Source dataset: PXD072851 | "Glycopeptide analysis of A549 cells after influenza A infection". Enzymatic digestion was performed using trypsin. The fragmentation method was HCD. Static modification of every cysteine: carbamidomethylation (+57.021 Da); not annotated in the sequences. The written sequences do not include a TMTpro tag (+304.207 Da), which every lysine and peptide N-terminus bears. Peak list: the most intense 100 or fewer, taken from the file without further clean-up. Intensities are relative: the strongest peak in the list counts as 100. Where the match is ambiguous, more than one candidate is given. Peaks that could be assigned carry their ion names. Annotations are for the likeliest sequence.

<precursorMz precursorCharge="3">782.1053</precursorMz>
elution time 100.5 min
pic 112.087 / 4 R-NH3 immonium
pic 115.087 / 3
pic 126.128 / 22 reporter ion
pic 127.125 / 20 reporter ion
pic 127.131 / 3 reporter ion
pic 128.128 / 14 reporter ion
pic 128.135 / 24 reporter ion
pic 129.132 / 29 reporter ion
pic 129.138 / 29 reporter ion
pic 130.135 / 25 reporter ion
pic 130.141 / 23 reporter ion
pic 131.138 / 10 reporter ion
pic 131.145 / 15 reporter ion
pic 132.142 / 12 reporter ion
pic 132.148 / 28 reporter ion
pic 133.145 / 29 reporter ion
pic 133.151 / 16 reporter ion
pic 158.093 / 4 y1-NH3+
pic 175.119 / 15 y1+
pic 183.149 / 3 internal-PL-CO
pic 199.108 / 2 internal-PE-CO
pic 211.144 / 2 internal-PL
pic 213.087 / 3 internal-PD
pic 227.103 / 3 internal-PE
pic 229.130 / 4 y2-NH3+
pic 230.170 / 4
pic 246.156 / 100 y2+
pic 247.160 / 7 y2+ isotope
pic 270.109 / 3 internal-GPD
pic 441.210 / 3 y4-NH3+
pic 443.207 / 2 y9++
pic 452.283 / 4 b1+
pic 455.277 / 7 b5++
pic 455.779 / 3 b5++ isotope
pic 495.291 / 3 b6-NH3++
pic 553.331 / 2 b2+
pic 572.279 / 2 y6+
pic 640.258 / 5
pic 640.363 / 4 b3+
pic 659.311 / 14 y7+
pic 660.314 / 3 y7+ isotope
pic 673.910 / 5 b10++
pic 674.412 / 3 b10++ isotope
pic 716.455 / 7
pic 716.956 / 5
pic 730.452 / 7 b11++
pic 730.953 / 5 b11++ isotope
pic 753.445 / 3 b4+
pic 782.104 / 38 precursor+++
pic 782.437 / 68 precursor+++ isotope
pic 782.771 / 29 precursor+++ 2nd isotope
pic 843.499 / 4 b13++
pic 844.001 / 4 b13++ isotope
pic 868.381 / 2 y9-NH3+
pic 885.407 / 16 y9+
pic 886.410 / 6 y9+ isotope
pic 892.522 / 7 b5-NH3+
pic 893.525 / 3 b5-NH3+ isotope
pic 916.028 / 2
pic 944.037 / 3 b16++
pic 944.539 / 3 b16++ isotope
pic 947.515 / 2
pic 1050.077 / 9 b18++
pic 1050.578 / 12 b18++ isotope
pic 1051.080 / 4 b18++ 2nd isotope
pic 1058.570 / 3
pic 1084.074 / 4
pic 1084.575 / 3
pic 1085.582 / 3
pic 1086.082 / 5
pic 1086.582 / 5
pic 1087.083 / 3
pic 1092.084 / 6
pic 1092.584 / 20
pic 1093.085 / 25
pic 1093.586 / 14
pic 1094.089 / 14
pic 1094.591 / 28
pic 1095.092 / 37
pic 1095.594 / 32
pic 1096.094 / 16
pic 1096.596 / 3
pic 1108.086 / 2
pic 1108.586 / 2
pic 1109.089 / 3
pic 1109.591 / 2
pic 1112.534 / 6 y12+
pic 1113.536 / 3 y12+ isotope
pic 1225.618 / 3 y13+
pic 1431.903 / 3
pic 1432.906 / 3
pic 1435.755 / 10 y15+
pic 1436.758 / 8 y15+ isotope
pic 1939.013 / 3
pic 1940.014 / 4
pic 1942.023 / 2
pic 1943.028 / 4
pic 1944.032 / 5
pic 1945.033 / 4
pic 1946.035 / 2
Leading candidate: FTSLRPLLGGIPESGGPDAR [confident, 99%]
Formula: C98[13C]7H171N27[15N]2O31; Calculated monoisotopic mass: 2343.2871 Da; Backbone bonds with an ion: 14 of 19; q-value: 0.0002; Source protein: Nurim (NRM, Q8IXM6); Species: Homo sapiens; Stretches of unproven order: P6-L7, P12-E13, P17-D18